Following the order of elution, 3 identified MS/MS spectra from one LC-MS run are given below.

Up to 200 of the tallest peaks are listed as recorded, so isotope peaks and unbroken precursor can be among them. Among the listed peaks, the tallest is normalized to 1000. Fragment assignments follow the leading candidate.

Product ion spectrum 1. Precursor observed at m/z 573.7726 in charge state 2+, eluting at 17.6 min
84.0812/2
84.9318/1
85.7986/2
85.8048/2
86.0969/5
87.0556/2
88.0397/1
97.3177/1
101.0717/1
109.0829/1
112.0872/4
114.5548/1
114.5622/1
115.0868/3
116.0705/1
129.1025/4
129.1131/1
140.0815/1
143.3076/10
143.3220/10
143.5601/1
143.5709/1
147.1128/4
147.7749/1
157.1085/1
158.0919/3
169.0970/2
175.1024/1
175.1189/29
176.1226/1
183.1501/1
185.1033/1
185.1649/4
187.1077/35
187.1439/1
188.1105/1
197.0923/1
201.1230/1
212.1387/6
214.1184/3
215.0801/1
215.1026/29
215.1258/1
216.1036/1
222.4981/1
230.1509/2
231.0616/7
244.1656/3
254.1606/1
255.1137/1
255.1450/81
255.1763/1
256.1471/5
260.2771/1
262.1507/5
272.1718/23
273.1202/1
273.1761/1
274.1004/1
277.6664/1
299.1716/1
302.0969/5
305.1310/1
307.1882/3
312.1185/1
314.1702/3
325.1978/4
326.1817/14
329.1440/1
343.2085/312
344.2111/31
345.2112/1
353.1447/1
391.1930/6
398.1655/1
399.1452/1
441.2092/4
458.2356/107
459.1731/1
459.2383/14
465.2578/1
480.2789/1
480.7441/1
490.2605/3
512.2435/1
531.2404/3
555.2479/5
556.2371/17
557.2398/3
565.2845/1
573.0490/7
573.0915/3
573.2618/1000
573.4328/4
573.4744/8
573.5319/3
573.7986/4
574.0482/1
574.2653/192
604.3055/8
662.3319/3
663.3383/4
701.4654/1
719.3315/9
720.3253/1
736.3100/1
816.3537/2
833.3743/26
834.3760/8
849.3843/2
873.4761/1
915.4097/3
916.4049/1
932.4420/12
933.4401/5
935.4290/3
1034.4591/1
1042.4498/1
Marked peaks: 175.1189 = y1; 262.1507 = y2; 391.1930 = y3; 490.2605 = y4; 604.3055 = y5; 719.3315 = y6; 833.3743 = y7; 932.4420 = y8; 215.1026 = b2; 314.1702 = b3; 157.1085 = y1-18; 158.0919 = y1-17; 816.3537 = y7-17; 915.4097 = y8-17; 197.0923 = b2-18; 88.0397 = a1; 187.1077 = a2; 329.1440 = internal VND; 87.0556 = imm(N); 112.0872 = imm(R-17); 129.1131 = imm(R); 176.1226 = y1 iso1; 188.1105 = a2 iso1; 216.1036 = b2 iso1; 834.3760 = y7 iso1; 916.4049 = y8-17 iso1; 933.4401 = y8 iso1
Peptide matches:
#1 DVVNDNVESR	99%
Molecular formula: C45H75N15O20

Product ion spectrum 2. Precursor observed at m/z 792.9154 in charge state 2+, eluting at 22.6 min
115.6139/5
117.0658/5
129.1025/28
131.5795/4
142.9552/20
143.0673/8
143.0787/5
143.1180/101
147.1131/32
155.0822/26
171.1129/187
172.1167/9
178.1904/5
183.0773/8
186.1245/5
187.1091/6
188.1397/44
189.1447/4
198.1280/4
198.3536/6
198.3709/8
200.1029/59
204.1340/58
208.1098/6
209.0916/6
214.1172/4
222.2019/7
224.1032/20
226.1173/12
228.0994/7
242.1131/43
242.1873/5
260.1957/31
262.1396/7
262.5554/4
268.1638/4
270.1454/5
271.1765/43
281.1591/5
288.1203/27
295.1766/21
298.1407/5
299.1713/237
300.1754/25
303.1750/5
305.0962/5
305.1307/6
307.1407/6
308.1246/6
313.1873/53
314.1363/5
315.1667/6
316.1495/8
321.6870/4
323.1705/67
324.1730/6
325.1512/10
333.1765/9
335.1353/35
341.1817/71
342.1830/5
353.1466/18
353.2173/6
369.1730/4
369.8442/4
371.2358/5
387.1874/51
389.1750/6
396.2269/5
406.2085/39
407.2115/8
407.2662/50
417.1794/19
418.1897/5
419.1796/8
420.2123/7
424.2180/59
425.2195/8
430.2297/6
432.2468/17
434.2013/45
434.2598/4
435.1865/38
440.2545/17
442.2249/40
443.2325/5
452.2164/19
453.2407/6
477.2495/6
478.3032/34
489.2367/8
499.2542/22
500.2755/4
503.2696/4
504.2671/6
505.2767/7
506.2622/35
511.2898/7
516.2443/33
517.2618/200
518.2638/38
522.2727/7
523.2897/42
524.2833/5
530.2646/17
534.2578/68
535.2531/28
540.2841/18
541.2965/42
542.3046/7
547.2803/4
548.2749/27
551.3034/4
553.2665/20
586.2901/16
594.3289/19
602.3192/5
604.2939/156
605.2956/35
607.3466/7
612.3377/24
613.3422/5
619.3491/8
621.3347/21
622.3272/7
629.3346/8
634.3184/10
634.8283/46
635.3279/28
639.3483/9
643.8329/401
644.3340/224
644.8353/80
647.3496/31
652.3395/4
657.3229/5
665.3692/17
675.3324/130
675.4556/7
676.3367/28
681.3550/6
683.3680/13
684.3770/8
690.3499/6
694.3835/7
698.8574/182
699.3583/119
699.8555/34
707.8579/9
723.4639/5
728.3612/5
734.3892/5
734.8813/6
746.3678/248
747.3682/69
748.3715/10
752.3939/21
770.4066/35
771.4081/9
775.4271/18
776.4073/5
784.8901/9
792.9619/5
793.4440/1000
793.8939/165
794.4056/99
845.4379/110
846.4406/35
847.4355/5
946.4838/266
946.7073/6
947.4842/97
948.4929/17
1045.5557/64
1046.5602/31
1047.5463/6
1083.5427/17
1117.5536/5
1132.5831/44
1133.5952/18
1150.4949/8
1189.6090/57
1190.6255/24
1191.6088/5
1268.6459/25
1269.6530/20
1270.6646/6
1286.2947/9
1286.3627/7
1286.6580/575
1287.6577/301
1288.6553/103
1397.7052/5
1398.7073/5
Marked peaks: 147.1131 = y1; 204.1340 = y2; 333.1765 = y3; 420.2123 = y4; 517.2618 = y5; 604.2939 = y6; 675.3324 = y7; 746.3678 = y8; 845.4379 = y9; 946.4838 = y10; 1045.5557 = y11; 1132.5831 = y12; 1189.6090 = y13; 1286.6580 = y14; 643.8329 = y14^2; 707.8579 = y15^2; 171.1129 = b2; 299.1713 = b3; 396.2269 = b4; 453.2407 = b5; 540.2841 = b6; 639.3483 = b7; 129.1025 = y1-18; 186.1245 = y2-18; 187.1091 = y2-17; 315.1667 = y3-18; 316.1495 = y3-17; 499.2542 = y5-18; 586.2901 = y6-18; 657.3229 = y7-18; 728.3612 = y8-18; 1268.6459 = y14-18; 634.8283 = y14-18^2; 1397.7052 = y15-17; 698.8574 = y15-18^2; 281.1591 = b3-18; 522.2727 = b6-18; 621.3347 = b7-18; 622.3272 = b7-17; 143.1180 = a2; 271.1765 = a3; 155.0822 = internal PG; 200.1029 = internal AQ; 224.1032 = internal PGS-18; 226.1173 = internal QP; 242.1131 = internal PGS; 314.1363 = internal PSE; 341.1817 = internal PGSV; 541.2965 = internal PGSVTV; 172.1167 = b2 iso1; 300.1754 = b3 iso1; 342.1830 = internal PGSV iso1; 518.2638 = y5 iso1; 542.3046 = internal PGSVTV iso1; 605.2956 = y6 iso1; 635.3279 = y14-18^2 iso1; 644.3340 = y14^2 iso1; 644.8353 = y14^2 iso2; 676.3367 = y7 iso1; 699.3583 = y15-18^2 iso1; 699.8555 = y15-18^2 iso2; 747.3682 = y8 iso1; 748.3715 = y8 iso2; 846.4406 = y9 iso1; 947.4842 = y10 iso1; 948.4929 = y10 iso2; 1046.5602 = y11 iso1; 1133.5952 = y12 iso1; 1269.6530 = y14-18 iso1; 1270.6646 = y14-18 iso2; 1287.6577 = y14 iso1; 1288.6553 = y14 iso2; 1398.7073 = y15-17 iso1
Peptide matches:
#1 VAQPGSVTVAASPSEGK	99%
Molecular formula: C67H113N19O25

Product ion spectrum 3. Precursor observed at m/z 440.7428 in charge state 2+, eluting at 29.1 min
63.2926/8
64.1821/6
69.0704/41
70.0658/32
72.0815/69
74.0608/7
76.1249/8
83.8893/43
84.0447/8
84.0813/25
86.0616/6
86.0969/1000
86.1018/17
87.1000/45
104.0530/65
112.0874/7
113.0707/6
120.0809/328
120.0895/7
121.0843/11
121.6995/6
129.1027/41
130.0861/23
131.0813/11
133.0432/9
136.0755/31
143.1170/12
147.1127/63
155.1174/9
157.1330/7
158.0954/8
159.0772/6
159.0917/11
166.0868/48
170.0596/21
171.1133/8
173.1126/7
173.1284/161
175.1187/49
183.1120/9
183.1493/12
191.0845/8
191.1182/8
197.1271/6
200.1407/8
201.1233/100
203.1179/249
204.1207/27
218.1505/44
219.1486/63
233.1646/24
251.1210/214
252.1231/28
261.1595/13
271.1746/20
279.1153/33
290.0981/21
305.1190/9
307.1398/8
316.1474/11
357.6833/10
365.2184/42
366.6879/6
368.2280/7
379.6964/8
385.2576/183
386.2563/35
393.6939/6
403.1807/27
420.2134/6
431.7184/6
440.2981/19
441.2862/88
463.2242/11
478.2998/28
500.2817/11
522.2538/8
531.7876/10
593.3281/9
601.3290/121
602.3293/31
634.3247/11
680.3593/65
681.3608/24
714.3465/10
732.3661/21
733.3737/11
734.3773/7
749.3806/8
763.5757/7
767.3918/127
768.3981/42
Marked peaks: 147.1127 = y1; 218.1505 = y2; 365.2184 = y3; 478.2998 = y4; 593.3281 = y5; 680.3593 = y6; 767.3918 = y7; 201.1233 = b2; 403.1807 = b4; 129.1027 = y1-18; 130.0861 = y1-17; 200.1407 = y2-18; 749.3806 = y7-18; 183.1120 = b2-18; 173.1284 = a2; 233.1646 = internal LF-28; 261.1595 = internal LF; 290.0981 = internal SSD; 316.1474 = internal SDL; 84.0813 = imm(K-17); 86.0969 = imm(L/I); 120.0809 = imm(F); 87.1000 = imm(L/I) iso1; 121.0843 = imm(F) iso1; 681.3608 = y6 iso1; 768.3981 = y7 iso1
Peptide matches:
#1 ISSDLFAK	99%
Molecular formula: C40H65N9O13

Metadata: The sample was prepared from Psylliodes chrysocephalus. Experimental condition: material: whole body, adult females (pool of 4). Proteins were subjected to digestion with trypsin. Recorded with HCD fragmentation (instrument: Q Exactive).